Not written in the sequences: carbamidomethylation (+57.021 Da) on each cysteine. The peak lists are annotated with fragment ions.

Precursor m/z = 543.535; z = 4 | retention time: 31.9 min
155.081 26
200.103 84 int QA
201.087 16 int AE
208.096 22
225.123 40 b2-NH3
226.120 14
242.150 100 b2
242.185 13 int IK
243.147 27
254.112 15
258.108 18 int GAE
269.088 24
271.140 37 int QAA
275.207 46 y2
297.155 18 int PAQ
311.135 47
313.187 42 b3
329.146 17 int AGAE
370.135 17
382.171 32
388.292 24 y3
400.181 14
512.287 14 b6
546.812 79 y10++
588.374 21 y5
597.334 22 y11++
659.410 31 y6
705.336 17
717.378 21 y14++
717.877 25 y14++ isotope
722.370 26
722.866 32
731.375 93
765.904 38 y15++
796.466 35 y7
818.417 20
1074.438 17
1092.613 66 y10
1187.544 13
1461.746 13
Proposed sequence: LQAAGAEPS[Dehydrated]GNTPAQHAAEIKK, probability 75%; alternatively LQAAGAEPSGNT[Dehydrated]PAQHAAEIKK, probability 10%
Too few site-determining ions to place the modification firmly.
From protein: Extra-cytoplasmic Solute Receptor protein (bug, Q1LR19)
Position in protein: 287-308

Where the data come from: Origin (species): Cupriavidus metallidurans CH34. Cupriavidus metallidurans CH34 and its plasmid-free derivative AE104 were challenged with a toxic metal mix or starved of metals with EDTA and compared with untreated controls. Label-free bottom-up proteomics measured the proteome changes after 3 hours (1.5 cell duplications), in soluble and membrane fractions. Recorded for this sample: medium: Tris-buffered mineral salt medium with sodium gluconate. The enzyme used for digestion was trypsin. Precursors were fragmented using HCD; instrument: Orbitrap Exploris 480.